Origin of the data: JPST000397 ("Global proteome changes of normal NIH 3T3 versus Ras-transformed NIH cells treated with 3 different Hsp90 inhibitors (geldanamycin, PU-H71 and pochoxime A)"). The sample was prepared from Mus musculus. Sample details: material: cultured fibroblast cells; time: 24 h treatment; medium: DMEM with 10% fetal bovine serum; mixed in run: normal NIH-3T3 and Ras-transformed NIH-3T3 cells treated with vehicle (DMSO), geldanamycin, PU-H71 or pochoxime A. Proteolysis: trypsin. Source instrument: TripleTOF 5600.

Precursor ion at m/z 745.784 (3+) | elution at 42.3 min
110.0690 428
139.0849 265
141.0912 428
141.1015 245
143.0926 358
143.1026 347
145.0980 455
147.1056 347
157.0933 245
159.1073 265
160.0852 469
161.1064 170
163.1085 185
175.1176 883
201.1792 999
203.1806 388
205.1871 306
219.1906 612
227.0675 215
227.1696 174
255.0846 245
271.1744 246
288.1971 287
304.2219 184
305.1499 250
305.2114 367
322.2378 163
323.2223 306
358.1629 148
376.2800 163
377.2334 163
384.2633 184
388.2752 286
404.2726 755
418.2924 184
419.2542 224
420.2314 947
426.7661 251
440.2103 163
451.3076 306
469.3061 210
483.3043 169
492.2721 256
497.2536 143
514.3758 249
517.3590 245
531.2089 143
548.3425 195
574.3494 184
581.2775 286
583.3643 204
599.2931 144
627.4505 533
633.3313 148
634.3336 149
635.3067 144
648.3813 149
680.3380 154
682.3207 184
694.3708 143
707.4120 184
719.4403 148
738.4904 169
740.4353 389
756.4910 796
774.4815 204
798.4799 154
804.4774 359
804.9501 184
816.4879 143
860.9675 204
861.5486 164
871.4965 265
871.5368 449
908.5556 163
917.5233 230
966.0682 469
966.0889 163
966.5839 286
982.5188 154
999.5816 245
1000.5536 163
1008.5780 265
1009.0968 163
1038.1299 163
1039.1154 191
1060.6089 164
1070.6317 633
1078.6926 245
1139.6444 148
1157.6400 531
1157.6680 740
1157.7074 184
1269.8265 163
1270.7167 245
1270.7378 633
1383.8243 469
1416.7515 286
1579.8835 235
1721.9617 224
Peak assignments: 175.1176 (y1), 271.1744 (y2-NH3), 288.1971 (y2), 305.2114 (tag ion), 384.2633 (y3-NH3), 420.2314 (b1), 426.7661 (b2^2+), 483.3043 (b3^2+), 514.3758 (y4), 583.3643 (b5^2+), 627.4505 (y5), 738.4904 (y6-H2O), 740.4353 (b8^2+), 756.4910 (y6), 804.9501 (b9^2+), 871.5368 (y7), 908.5556 (y13^2+), 966.0682 (b12-NH3^2+), 999.5816 (y8), 1070.6317 (y9), 1078.6926 (b4), 1139.6444 (y10-H2O), 1157.6400 (y10), 1270.7378 (y11), 1383.8243 (y12), 1721.9617 (b10)
What it could be:
#1 [+304.2054]-DK[+304.2054]LLSAQDEILLLR [0.99]
PTMs: an iTRAQ 8-plex tag on the N-terminus and an iTRAQ 8-plex tag on K2
Formula: C86[13C]14H175N25[15N]2O29
Share of listed intensity explained: 35%
Backbone bonds with an ion: 12 of 13
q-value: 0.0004
Source protein: Sarcolemmal membrane-associated protein (Slmap, Q3URD3)
Location: 592-605
Species: Mus musculus
Residues whose order the peaks leave open: none